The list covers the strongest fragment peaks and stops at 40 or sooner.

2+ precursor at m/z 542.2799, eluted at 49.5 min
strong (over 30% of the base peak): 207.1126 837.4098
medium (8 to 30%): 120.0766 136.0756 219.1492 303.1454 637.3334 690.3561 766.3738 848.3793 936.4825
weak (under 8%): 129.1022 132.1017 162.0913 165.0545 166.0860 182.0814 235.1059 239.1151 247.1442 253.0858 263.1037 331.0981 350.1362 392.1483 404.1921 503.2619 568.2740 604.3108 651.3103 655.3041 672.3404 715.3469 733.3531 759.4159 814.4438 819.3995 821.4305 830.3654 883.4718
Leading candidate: FVAEERVSF
Certainty: 99%
PTMs: none
Chemical formula: C50H74N12O15
Theoretical neutral mass: 1082.5397 Da
Species: Homo sapiens
Measured neutral mass: 1082.545 Da
Identified fragments: 166.0860 y1, 637.3334 y5, 766.3738 y6, 837.4098 y7, 936.4825 y8, 247.1442 b2, 235.1059 y2-H2O, 819.3995 y7-H2O, 715.3469 b6-NH3, 219.1492 a2

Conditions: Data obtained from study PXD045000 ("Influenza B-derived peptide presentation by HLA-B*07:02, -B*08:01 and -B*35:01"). Sample organism: Homo sapiens. Sample conditions: strain: C1R.B*35:01; material: B-lymphoblastoid cells; genotype: transfected with HLA-B*35:01; treatment: uninfected; extract: HLA class I peptides immunopurified with W6/32 antibody; fraction: pool 9. Digestion enzyme: none used. Acquired on Q Exactive.